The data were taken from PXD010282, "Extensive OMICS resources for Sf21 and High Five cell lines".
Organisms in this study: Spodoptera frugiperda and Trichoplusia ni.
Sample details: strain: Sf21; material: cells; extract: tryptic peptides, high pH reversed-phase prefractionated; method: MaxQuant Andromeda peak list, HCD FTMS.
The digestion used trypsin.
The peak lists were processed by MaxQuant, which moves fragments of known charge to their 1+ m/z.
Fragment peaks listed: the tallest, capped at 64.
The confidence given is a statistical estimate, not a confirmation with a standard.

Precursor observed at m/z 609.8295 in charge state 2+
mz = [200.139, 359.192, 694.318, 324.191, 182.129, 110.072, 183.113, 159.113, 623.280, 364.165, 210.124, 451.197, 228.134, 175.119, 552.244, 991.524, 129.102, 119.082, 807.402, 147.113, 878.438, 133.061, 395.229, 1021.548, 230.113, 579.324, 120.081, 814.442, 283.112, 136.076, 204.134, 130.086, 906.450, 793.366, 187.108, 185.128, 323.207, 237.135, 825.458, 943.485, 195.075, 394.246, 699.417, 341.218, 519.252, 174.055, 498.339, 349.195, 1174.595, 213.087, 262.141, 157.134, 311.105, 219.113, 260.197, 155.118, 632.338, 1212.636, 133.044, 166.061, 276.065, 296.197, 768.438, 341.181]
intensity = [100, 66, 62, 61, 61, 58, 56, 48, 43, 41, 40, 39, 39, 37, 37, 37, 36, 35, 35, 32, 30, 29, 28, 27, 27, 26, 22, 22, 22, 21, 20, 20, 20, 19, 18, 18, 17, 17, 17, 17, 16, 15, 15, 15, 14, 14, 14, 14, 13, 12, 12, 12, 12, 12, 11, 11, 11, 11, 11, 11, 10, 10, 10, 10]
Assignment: QVLALAATSC[Carbamidomethyl]GK
P(correct): 0.99
PTMs: carbamidomethylation on C10 | Calculated mass: 1217.6438 Da | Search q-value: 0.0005 | Measured neutral mass: 1217.644 Da
Peaks accounted for: [(200.139, "a2"), (694.318, "y7"), (324.191, "b3-NH3"), (623.280, "y6"), (364.165, "y3"), (210.124, "b2-H2O"), (451.197, "y4"), (228.134, "b2"), (552.244, "y5"), (991.524, "y10"), (129.102, "y1-H2O"), (807.402, "y8"), (147.113, "y1"), (878.438, "y9"), (395.229, "b4-NH3"), (204.134, "y2"), (130.086, "y1-NH3"), (187.108, "y2-NH3"), (185.128, "internal LA"), (323.207, "b3-H2O"), (394.246, "b4-H2O"), (341.218, "b3"), (157.134, "internal LA-CO"), (133.044, "Imm-C(cam)")]